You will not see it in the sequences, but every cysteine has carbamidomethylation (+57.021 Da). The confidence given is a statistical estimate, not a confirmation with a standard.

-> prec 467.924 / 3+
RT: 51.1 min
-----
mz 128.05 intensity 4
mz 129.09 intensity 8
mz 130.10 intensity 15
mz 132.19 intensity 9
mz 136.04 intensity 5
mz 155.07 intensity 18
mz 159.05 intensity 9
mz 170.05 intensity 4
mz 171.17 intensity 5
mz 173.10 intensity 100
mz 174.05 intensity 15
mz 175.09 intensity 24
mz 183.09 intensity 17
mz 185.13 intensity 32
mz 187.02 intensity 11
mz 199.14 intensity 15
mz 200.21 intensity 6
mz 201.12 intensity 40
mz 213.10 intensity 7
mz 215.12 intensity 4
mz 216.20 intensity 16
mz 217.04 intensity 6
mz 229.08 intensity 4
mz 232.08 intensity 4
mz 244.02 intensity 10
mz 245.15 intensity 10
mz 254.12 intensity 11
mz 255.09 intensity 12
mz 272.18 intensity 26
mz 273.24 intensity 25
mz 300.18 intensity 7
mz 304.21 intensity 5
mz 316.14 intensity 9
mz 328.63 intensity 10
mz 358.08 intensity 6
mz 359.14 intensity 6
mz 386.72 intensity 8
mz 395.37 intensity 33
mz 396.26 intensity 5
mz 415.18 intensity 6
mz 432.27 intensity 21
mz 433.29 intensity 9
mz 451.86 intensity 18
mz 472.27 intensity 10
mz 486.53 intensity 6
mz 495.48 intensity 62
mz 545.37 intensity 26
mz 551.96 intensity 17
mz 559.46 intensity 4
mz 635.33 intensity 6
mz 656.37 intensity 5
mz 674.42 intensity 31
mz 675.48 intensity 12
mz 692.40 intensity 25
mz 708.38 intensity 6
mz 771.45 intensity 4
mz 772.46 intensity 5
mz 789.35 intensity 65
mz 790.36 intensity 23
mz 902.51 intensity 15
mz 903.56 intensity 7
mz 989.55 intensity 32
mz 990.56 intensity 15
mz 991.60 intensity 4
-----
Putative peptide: EAVISLDEIKER (99%)
PTMs: none
Formula: C60H104N16O22
Organism: Mycolicibacterium smegmatis
Stretches of unproven order: E1-A2
Assignments:
-----
mz 128.05 intensity 4 (?)
mz 129.09 intensity 8 (?)
mz 130.10 intensity 15 (?)
mz 132.19 intensity 9 (?)
mz 136.04 intensity 5 (?)
mz 155.07 intensity 18 (?)
mz 159.05 intensity 9 (?)
mz 170.05 intensity 4 (?)
mz 171.17 intensity 5 (?)
mz 173.10 intensity 100 (a2)
mz 174.05 intensity 15 (?)
mz 175.09 intensity 24 (y1)
mz 183.09 intensity 17 (b2-18)
mz 185.13 intensity 32 (?)
mz 187.02 intensity 11 (?)
mz 199.14 intensity 15 (?)
mz 200.21 intensity 6 (?)
mz 201.12 intensity 40 (b2)
mz 213.10 intensity 7 (?)
mz 215.12 intensity 4 (?)
mz 216.20 intensity 16 (?)
mz 217.04 intensity 6 (?)
mz 229.08 intensity 4 (?)
mz 232.08 intensity 4 (?)
mz 244.02 intensity 10 (?)
mz 245.15 intensity 10 (?)
mz 254.12 intensity 11 (?)
mz 255.09 intensity 12 (?)
mz 272.18 intensity 26 (a3)
mz 273.24 intensity 25 (?)
mz 300.18 intensity 7 (b3)
mz 304.21 intensity 5 (y2)
mz 316.14 intensity 9 (?)
mz 328.63 intensity 10 (?)
mz 358.08 intensity 6 (?)
mz 359.14 intensity 6 (?)
mz 386.72 intensity 8 (?)
mz 395.37 intensity 33 (y6^2)
mz 396.26 intensity 5 (?)
mz 415.18 intensity 6 (y3-17)
mz 432.27 intensity 21 (y3)
mz 433.29 intensity 9 (?)
mz 451.86 intensity 18 (y7^2)
mz 472.27 intensity 10 (a5)
mz 486.53 intensity 6 (?)
mz 495.48 intensity 62 (y8^2)
mz 545.37 intensity 26 (y4)
mz 551.96 intensity 17 (y9^2)
mz 559.46 intensity 4 (?)
mz 635.33 intensity 6 (?)
mz 656.37 intensity 5 (y5-18)
mz 674.42 intensity 31 (y5)
mz 675.48 intensity 12 (y5 iso1)
mz 692.40 intensity 25 (?)
mz 708.38 intensity 6 (?)
mz 771.45 intensity 4 (y6-18)
mz 772.46 intensity 5 (y6-17)
mz 789.35 intensity 65 (y6)
mz 790.36 intensity 23 (y6 iso1)
mz 902.51 intensity 15 (y7)
mz 903.56 intensity 7 (y7 iso1)
mz 989.55 intensity 32 (y8)
mz 990.56 intensity 15 (y8 iso1)
mz 991.60 intensity 4 (?)
-----

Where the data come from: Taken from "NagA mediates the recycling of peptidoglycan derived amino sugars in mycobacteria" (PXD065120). Organism of origin: Mycolicibacterium smegmatis. Sample details: material: whole cells; medium: Middlebrook 7H9; time: mid-exponential phase (OD600 0.8); genotype: nagA deletion mutant. The protease here was trypsin. Mass spectrometer: Orbitrap Fusion. MS2 resolution: low (0.5 m/z tolerance).